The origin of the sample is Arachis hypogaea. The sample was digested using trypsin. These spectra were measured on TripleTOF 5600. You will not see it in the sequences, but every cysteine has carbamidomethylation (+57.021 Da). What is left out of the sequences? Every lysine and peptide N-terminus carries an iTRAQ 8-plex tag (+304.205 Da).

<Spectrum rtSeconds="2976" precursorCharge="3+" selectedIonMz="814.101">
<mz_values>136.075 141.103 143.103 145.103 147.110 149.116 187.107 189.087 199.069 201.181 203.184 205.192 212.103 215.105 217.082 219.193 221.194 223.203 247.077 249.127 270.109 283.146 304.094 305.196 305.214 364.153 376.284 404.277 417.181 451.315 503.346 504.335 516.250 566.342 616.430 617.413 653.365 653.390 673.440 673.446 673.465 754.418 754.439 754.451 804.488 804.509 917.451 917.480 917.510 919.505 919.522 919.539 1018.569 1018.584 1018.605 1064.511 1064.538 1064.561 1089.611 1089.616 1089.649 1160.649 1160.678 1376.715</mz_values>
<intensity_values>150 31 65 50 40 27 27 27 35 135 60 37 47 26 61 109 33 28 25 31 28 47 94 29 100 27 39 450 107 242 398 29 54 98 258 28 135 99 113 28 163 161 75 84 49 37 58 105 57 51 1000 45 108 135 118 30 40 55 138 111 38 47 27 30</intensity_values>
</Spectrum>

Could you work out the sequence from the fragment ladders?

The neutral mass of the precursor (m/z 814.101, 3+) is 2439.281 Da.

y ladder, read from the C-terminal end, beginning with water plus a proton (19.018):
y1 451.315: +432.297 = K(+304.21)
y2 566.342: +115.027 = D
y3 653.365: +87.023 = S
y4 754.418: +101.053 = T
y5 917.480: +163.062 = Y
y6 1064.561: +147.081 = F
Remainder from the last y ion to MH+: 1375.73 = an open gap

b ions: N-terminus first, starting mass one proton (1.007):
b1 404.277: +403.270 = V with the terminal +304.21
b2 503.346: +99.069 = V
b3 616.430: +113.084 = L/I
b4 673.446: +57.016 = G
b5 804.488: +131.042 = M
b6 919.522: +115.034 = D
b7 1018.584: +99.062 = V
b8 1089.616: +71.032 = A
b9 1160.649: +71.033 = A
b11 1376.715: +216.066 = a gap (could be D + T, or E + S, in either order)

Together the steps give VVLGMDVAA[216.066]FYTSDK, with each open stretch written as its mass. L is written for L/I.

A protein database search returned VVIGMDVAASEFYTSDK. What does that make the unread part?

216.066 Da is SE, whose residues add up to 216.075.
Its calculated mass is 2439.282 Da, and the precursor gives 2439.281.

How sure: 99%
Peak identities:
mz,ion
919.522,b6
404.277,b1
503.346,b2
616.430,b3
451.315,y1
754.418,y4
136.075,imm Y
653.365,y3
1018.584,b7
1089.616,b8
917.480,y5
566.342,y2
304.094,internal GMD
217.082,internal SE
1064.561,y6
804.488,b5
1160.649,b9
376.284,a1
199.069,internal SE-H2O
1376.715,b11
673.446,b4
189.087,internal TS